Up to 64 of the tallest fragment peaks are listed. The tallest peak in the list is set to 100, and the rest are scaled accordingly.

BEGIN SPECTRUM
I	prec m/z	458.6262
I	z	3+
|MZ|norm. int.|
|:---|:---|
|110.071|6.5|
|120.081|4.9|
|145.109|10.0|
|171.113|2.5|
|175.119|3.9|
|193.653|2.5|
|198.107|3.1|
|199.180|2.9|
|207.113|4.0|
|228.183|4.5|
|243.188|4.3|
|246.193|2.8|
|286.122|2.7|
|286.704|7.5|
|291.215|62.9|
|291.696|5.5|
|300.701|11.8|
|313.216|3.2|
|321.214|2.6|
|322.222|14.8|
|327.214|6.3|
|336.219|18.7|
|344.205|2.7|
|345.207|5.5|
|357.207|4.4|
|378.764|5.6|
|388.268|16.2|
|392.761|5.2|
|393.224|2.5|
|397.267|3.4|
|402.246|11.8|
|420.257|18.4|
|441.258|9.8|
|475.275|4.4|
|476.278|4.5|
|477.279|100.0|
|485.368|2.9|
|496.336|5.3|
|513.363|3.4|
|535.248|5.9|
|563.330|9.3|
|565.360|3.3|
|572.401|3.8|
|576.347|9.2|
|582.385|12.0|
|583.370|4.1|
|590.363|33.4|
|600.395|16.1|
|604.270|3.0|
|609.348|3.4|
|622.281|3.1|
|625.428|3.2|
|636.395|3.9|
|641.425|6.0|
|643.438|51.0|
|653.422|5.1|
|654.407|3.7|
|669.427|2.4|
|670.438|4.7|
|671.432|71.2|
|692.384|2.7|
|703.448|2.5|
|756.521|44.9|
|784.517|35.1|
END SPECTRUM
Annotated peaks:
291.215	y1 +K[+144.1021]
420.257	y2 +E
477.279	y3 +G
590.363	y4 +L
703.448	y5 +L
513.363	b3 +[+144.1021]-RLV
600.395	b4 +S
300.701	b4++
671.432	b5 +A
336.219	b5++
784.517	b6 +L
392.761	b6++
402.246	y2-H2O
397.267	b2-NH3
496.336	b3-NH3
582.385	b4-H2O
583.370	b4-NH3
291.696	b4-H2O++
653.422	b5-H2O
654.407	b5-NH3
327.214	b5-H2O++
485.368	a3
572.401	a4
643.438	a5
756.521	a6
171.113	internal-LG
145.109	cleaved tag
Peptide call: [+144.1021]-RLVSALLGEK[+144.1021] (confidence 0.99)
Formula: C56[13C]6H112N16[15N]2O16 | Theoretical neutral mass: 1372.8646 Da | Intensity explained: 75% | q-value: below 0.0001

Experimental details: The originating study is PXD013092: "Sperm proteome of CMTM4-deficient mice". The sample was taken from Mus musculus. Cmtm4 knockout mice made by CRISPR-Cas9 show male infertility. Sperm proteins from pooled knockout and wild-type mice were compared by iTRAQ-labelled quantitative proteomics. Sample details: material: sperm; itraq mix: Cmtm4 knockout and wild type. Protease for the digest: trypsin. Analysis was carried out on Q Exactive.